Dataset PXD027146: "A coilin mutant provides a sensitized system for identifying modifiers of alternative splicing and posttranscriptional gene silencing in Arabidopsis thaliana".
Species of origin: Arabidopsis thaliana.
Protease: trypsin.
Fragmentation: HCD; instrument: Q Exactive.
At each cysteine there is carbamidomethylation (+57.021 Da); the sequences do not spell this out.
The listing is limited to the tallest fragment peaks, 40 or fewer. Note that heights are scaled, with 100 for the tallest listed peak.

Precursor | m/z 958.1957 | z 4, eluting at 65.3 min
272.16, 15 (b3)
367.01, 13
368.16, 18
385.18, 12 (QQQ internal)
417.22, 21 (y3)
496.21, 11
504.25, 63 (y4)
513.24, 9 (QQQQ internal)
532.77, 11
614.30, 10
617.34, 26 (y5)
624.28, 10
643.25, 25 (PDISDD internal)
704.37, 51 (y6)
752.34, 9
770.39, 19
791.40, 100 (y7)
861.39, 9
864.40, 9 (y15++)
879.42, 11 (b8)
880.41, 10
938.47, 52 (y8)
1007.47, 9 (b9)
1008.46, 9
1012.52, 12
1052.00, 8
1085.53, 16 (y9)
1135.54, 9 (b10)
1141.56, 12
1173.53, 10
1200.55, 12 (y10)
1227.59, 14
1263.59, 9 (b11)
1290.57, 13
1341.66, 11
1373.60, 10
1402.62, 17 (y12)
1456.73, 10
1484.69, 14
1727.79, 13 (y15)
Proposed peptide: TGLYSTQQQQQQQQQQQAPDISDDFFSSLSNQR
Estimated confidence: 0.90
Other contenders: nothing close
PTMs: none
Chemical formula: C160H245N49O61
Monoisotopic mass: 3828.7576 Da
Mass error: -1.0 ppm
Matched intensity: 66%
Bond coverage: 15 of 32
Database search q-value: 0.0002
Neutral mass: 3828.754 Da
Probably mixed in: SIKEAQETCAGDPVSGECVAAWDEVEELSAAASHAR, charge 4, m/z 958.44; its peaks: y8 (770.39); y10 (1012.52); y11 (1141.56); y14 (1484.69)